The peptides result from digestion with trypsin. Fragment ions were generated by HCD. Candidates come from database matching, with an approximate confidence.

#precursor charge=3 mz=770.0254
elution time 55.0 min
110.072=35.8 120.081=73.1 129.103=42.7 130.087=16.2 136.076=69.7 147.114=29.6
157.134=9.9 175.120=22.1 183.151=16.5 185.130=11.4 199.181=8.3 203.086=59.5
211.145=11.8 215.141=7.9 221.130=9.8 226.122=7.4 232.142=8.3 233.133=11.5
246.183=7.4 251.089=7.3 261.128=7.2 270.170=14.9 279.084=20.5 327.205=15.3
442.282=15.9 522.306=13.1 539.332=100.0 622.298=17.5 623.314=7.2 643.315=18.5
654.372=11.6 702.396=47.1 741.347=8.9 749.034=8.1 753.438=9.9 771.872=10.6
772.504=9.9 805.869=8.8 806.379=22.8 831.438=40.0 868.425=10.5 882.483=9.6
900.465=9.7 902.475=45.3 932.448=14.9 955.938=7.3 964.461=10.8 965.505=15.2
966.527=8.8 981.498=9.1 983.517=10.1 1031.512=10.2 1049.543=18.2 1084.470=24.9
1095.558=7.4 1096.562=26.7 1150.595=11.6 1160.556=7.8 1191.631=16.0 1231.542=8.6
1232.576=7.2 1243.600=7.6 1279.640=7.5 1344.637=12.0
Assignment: RATGQEYYDFLHEFM(ox)SAVK
Reliability: confident, 99%
Modified residues: oxidation on M15
Precursor mass error: -3.7 ppm
Explained intensity: 34%
Backbone bonds with an ion: 9 of 18
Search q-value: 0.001
Neutral mass: 2307.054 Da
Order taken from the database: R1-E6, Y8-D9, F14-A17
Matched peaks:
110.072=35.8[immonium H] 120.081=73.1[immonium F] 129.103=42.7[y1-H2O] 130.087=16.2[y1-NH3] 136.076=69.7[immonium Y] 147.114=29.6[y1]
157.134=9.9[?] 175.120=22.1[?] 183.151=16.5[?] 185.130=11.4[?] 199.181=8.3[?] 203.086=59.5[?]
211.145=11.8[?] 215.141=7.9[?] 221.130=9.8[?] 226.122=7.4[?] 232.142=8.3[?] 233.133=11.5[?]
246.183=7.4[y2] 251.089=7.3[?] 261.128=7.2[?] 270.170=14.9[?] 279.084=20.5[?] 327.205=15.3[?]
442.282=15.9[?] 522.306=13.1[?] 539.332=100.0[?] 622.298=17.5[?] 623.314=7.2[?] 643.315=18.5[b6]
654.372=11.6[?] 702.396=47.1[?] 741.347=8.9[b12²⁺] 749.034=8.1[?] 753.438=9.9[?] 771.872=10.6[?]
772.504=9.9[?] 805.869=8.8[b13²⁺] 806.379=22.8[b7] 831.438=40.0[?] 868.425=10.5[?] 882.483=9.6[?]
900.465=9.7[y8-CH4SO] 902.475=45.3[?] 932.448=14.9[?] 955.938=7.3[?] 964.461=10.8[y8] 965.505=15.2[?]
966.527=8.8[?] 981.498=9.1[?] 983.517=10.1[?] 1031.512=10.2[?] 1049.543=18.2[?] 1084.470=24.9[b9]
1095.558=7.4[?] 1096.562=26.7[?] 1150.595=11.6[?] 1160.556=7.8[?] 1191.631=16.0[?] 1231.542=8.6[b10]
1232.576=7.2[?] 1243.600=7.6[?] 1279.640=7.5[?] 1344.637=12.0[b11]
Another precursor seems to contribute: M(ox)IPTKPMVVETFSEYPPLGR (3+, m/z 770.06): y1 (175.120), y2 (232.142), b2 (261.128), y4 (442.282), y5 (539.332), y6 (702.396), y7 (831.438)